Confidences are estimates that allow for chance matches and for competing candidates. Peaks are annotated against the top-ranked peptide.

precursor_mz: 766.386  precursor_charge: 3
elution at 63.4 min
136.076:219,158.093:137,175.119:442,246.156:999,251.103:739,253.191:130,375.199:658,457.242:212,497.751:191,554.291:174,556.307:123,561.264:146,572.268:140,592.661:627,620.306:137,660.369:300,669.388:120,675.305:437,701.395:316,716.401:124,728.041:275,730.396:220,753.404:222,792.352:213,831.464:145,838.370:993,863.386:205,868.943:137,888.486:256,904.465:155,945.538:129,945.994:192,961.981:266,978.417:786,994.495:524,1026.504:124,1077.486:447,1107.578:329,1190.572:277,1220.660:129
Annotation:
  175.12 y1
  246.16 y2
  375.20 y3
  561.26 y5
  675.31 y6
  838.37 y7
  994.50 y8
  497.75 y8++
  1107.58 y9
  554.29 y9++
  1220.66 y10
  660.37 y11++
  753.40 y13++
  831.46 y14++
  888.49 y15++
  945.99 y16++
  728.04 y18+++
  792.35 b6
  863.39 b7
  978.42 b8
  1077.49 b9
  1190.57 b10
  730.40 b12++
  868.94 b14++
  904.47 b15++
  961.98 b16++
  1026.50 b17++
  158.09 y1-NH3
  251.10 a2
  457.24 int(DNK(+28.03)A)
  136.08 immonium Y
Proposed sequence: DYQDNK(+28.03)ADVILK(+28.03)YNADEAR (90%)
Modified residues: dimethylation on K6 and dimethylation on K12; Chemical formula: C100H157N27O35; Calculated monoisotopic mass: 2296.1335 Da; Share of listed intensity explained: 85%; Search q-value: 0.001; Neutral mass: 2296.136 Da; Stretches of unproven order: Y2-Q3

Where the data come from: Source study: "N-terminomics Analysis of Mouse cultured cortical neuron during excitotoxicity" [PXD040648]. The biological source of the sample is Mus musculus. Recorded for this sample: strain: C57BL/6; material: primary cortical neurons (embryonic, 7 days in vitro); medium: neurobasal medium with B27; extract: N-terminal peptide enrichment (TAILS); fraction: fraction 2. enzyme=trypsin. Peptides were fragmented with HCD and the spectra were recorded on LTQ Orbitrap.